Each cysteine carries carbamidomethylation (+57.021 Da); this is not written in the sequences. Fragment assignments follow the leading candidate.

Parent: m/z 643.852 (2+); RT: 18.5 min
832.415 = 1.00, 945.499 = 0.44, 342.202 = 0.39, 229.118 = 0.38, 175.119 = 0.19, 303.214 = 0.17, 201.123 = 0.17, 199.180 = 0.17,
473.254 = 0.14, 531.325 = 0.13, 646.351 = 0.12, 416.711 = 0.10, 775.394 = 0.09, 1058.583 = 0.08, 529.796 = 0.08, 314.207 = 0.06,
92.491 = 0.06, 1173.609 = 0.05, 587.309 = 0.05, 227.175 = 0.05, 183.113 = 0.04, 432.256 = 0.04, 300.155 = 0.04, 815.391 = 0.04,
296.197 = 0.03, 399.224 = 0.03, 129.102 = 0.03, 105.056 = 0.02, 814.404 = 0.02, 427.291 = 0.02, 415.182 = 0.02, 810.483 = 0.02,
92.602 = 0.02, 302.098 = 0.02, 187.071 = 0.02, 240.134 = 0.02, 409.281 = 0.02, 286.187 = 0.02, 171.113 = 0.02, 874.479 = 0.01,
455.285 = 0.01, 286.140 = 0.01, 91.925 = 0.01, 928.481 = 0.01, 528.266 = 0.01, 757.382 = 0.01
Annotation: 175.12 (y1) | 303.21 (y2) | 432.26 (y3) | 531.33 (y4) | 646.35 (y5) | 775.39 (y6) | 832.42 (y7) | 416.71 (y7^2) | 945.50 (y8) | 473.25 (y8^2) | 1058.58 (y9) | 529.80 (y9^2) | 1173.61 (y10) | 587.31 (y10^2) | 229.12 (b2) | 342.20 (b3) | 455.29 (b4) | 286.19 (y2-17) | 757.38 (y6-18) | 814.40 (y7-18) | 815.39 (y7-17) | 928.48 (y8-17) | 201.12 (a2) | 314.21 (a3) | 427.29 (a4) | 171.11 (internal IG) | 187.07 (internal GE) | 199.18 (internal II-28) | 227.18 (internal II) | 300.16 (internal IGE) | 302.10 (internal GED) | 399.22 (internal DIIG) | 415.18 (internal IGED)
Candidate: LDIIGEDVEKR
Probability: 99%
Alternatives: none found
Mods: none; Elemental formula: C55H95N15O20; Calculated mass: 1285.6878 Da; Explained intensity: 93%; Bond coverage: 10 of 10; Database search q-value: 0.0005; Protein match: FMN-dependent NADH:quinone oxidoreductase (azoR, B5Y659); Organism: Coprothermobacter proteolyticus

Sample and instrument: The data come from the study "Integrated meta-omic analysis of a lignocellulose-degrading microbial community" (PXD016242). Sample details: organism: SEM1b microbial consortium (Ruminiclostridium thermocellum, Coprothermobacter proteolyticus, Methanothermobacter thermautotrophicus and others); material: cells from culture; medium: spruce cellulose medium; time: 13 h. The digest was prepared with trypsin. Spectra from Q Exactive, fragmentation method HCD.